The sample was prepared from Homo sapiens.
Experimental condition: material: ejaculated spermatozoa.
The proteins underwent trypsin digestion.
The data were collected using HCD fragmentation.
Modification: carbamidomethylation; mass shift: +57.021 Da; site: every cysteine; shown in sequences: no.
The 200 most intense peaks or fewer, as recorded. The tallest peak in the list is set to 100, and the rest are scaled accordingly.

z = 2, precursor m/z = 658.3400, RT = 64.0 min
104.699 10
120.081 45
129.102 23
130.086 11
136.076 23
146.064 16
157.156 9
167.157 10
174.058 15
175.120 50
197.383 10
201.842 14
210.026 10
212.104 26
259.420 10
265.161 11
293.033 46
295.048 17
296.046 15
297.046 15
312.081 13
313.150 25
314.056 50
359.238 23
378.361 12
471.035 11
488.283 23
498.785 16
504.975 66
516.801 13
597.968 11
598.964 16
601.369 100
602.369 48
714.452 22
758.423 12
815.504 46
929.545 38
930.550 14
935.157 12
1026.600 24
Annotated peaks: y1 +R = 175.120, y3 +AL = 359.238, y4 +E = 488.283, y5 +I = 601.369, y6 +I = 714.452, y7 +T = 815.504, y8 +N = 929.545, y9 +P = 1026.600, internal-PNT = 313.150, y5 M+1 = 602.369, y8 M+1 = 930.550
First choice: (+43.01)-MDPNTIIEALR
ID confidence: confident
PTMs: carbamylation on the N-terminus; Chemical formula: C55H94N16O19S; Calculated mass: 1314.6602 Da; Mass error: +4.0 ppm; Share of listed intensity explained: 42%; Measured neutral mass: 1314.665 Da